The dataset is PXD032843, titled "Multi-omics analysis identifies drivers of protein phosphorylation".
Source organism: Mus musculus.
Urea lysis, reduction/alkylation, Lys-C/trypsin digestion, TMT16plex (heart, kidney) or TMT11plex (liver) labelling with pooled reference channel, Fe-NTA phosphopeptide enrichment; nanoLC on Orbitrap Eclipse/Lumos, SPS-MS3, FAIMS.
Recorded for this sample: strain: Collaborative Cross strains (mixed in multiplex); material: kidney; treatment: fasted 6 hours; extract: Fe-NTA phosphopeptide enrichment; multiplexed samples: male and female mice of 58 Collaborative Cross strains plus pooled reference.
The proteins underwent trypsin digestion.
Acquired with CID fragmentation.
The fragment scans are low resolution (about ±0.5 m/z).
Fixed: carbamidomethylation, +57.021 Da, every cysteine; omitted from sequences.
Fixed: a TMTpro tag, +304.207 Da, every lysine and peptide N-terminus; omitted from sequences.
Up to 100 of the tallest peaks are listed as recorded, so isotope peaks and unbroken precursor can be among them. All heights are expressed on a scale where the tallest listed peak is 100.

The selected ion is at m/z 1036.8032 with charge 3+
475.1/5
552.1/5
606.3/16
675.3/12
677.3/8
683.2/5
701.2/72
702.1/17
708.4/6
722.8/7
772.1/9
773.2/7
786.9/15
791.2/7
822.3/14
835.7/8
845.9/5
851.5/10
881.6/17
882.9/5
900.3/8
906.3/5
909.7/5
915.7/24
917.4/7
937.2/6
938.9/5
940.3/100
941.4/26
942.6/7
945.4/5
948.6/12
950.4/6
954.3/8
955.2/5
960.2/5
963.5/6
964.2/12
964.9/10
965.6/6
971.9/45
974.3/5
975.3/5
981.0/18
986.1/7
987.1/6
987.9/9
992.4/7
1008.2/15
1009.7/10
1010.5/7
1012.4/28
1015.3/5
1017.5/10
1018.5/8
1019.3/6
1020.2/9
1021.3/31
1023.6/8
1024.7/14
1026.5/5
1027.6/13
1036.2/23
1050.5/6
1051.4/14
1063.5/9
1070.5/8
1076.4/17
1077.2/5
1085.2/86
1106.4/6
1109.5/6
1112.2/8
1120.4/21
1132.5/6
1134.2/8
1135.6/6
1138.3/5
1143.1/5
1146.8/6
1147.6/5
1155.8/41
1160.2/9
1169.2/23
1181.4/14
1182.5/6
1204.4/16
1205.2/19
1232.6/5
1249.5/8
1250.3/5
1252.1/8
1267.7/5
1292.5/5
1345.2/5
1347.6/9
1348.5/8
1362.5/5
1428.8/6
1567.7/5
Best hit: SVDS[Phospho]FLQADGHEEQLQPAAPESTHM [high, 95%]
Modifications: phosphorylation on S4
Bonds covered: 11 of 24
Protein match: Sodium/hydrogen exchanger 3 (Slc9a3, G3X939)
Protein positions: 805-829
Taxon: Mus musculus
Precursor neutral mass: 3107.388 Da
Fragment matches: 475.1 -> y4 | 701.2 -> y6 | 772.1 -> y7 | 940.3 -> y9 | 1181.4 -> y11 | 1567.7 -> y14 | 881.6 -> y16^2+ | 938.9 -> y17^2+ | 1252.1 -> y22^2+ | 606.3 -> b3 | 1232.6 -> b8 | 1347.6 -> b9 | 900.3 -> b13^2+ | 964.2 -> b14^2+ | 1021.3 -> b15^2+ | 1085.2 -> b16^2+ | 1169.2 -> b18^2+ | 683.2 -> y6-H2O | 1050.5 -> y10-H2O | 1051.4 -> y10-NH3 | 675.3 -> b4-H3PO4 | 822.3 -> b5-H3PO4 | 1063.5 -> b7-H3PO4 | 1249.5 -> b9-H3PO4 | 786.9 -> b12-H3PO4^2+ | 851.5 -> b13-H3PO4^2+ | 915.7 -> b14-H3PO4^2+ | 971.9 -> b15-H3PO4^2+ | 1120.4 -> b18-H3PO4^2+ | 1155.8 -> b19-H3PO4^2+ | 702.1 -> y6 iso1 | 941.4 -> y9 iso1 | 1182.5 -> y11 iso1 | 1348.5 -> b9 iso1